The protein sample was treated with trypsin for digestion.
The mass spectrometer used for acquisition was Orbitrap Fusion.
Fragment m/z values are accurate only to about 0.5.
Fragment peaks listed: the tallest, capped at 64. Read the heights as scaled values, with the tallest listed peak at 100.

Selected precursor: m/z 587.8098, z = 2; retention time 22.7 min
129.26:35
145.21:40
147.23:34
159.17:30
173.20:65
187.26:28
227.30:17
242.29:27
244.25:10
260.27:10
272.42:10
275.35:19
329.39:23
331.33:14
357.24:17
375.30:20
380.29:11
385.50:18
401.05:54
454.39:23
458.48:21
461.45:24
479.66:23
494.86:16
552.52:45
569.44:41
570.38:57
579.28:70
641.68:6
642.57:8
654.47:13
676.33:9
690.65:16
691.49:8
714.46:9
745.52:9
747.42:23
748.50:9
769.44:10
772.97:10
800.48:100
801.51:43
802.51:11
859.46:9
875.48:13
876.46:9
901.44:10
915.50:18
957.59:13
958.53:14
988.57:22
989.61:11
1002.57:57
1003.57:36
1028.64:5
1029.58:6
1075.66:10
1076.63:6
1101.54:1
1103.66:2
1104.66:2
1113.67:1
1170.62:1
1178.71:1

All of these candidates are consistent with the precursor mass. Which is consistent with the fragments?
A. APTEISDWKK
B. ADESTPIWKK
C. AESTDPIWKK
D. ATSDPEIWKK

Candidate D. Count of matched b and y ions: 7 for A, 11 for B, 7 for C and 15 for D.

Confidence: 99%
Assignments:
129.26 y1-H2O
145.21 a2
147.23 y1
159.17 immonium W
173.20 b2
242.29 b3-H2O
260.27 b3
275.35 y2
357.24 b4-H2O
375.30 b4
401.05 y6++
454.39 b5-H2O
458.48 y7++
461.45 y3
552.52 y9++
579.28 parent-H2O++
714.46 b7
800.48 y6
801.51 y6 iso1
915.50 y7
1002.57 y8
1003.57 y8 iso1
1028.64 b9
1103.66 y9
1104.66 y9 iso1